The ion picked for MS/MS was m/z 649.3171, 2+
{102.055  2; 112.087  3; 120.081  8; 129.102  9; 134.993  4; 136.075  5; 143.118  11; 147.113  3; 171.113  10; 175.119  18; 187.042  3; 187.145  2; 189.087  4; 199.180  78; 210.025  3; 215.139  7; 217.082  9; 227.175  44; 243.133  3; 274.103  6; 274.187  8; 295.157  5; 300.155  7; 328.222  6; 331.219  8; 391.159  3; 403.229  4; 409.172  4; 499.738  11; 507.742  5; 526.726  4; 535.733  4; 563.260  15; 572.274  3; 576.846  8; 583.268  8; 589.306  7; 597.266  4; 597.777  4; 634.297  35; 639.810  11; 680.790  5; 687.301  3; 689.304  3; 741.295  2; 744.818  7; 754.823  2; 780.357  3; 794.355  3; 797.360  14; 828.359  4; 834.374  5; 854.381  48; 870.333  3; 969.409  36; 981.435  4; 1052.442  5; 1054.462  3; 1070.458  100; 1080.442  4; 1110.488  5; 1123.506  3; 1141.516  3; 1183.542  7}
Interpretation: LLTDGYAC[+57.0215]EVR selected as M+1 (90%); or AVEFFDEERR (5%)
The evidence is split between these peptides.
PTMs: carbamidomethylation on C8
Molecular formula: C55H89N15O19S
Calculated monoisotopic mass: 1295.6180 Da
Neutral mass: 1296.620 Da (M+1 peak)
Fragment ions (top candidate): 175.119 [y1] | 274.187 [y2] | 403.229 [y3] | 563.260 [y4] | 634.297 [y5] | 797.360 [y6] | 854.381 [y7] | 969.409 [y8] | 1070.458 [y9] | 535.733 [y9++] | 1183.542 [y10] | 227.175 [b2] | 328.222 [b3] | 1052.442 [y9-H2O] | 526.726 [y9-H2O++] | 583.268 [y10-H2O++] | 199.180 [a2] | 639.810 [parent-H2O++] | 187.145 [internal LT-CO] | 189.087 [internal TD-CO] | 215.139 [internal LT] | 217.082 [internal TD] | 274.103 [internal TDG] | 102.055 [immonium E] | 112.087 [immonium R-NH3] | 136.075 [immonium Y]

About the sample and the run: Sample organism: Homo sapiens. The sample: strain: HEK-293T; material: cells. The digestion used trypsin. Instrument used: Q Exactive. Fragmentation used: HCD.